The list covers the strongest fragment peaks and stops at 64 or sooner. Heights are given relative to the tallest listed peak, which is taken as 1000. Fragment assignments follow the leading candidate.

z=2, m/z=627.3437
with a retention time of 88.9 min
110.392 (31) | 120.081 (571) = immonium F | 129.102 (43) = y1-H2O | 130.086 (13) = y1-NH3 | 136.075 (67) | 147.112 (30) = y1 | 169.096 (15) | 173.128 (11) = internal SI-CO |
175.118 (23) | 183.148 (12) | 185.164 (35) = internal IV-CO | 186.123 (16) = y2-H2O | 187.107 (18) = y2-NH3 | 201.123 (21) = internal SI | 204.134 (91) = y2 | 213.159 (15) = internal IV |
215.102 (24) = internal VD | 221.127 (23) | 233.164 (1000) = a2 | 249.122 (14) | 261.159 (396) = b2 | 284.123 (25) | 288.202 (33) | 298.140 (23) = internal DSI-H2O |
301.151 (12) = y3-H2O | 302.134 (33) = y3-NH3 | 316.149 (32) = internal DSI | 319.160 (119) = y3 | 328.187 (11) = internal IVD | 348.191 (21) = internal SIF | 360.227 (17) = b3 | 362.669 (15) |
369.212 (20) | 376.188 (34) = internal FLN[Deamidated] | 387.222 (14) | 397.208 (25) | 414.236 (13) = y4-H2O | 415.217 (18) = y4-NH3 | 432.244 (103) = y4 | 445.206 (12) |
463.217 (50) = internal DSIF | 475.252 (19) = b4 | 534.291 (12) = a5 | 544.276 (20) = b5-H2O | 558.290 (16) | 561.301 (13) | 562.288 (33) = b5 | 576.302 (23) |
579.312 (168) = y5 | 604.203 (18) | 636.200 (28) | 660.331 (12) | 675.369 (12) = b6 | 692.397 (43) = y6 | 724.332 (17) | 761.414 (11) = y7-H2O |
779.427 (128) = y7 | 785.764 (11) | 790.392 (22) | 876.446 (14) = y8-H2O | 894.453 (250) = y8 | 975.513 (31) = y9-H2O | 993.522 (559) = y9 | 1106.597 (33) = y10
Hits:
#1 FIVDSIFLN[Deamidated]GK, 99%
Mods: deamidation on N9
Formula: C60H92N12O17
Share of listed intensity explained: 89%
Cleavages seen: 10 of 10
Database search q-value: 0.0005
Species: Marchantia polymorpha
Neutral mass: 1252.673 Da
Order not shown by the fragments: none

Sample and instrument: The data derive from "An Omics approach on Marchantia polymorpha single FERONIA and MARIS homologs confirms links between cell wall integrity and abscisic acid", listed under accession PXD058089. The sample material stems from Marchantia polymorpha. Sample conditions: run type: fraction series; material: thallus with rhizoids; pooled conditions: Tak-1, Tak-2, Mpfer-1, Mpmri-1; extract: strong cation exchange fractionation; fraction: SCX fraction 8. The proteins had been digested by trypsin. Which instrument and fragmentation? Q Exactive Plus and HCD.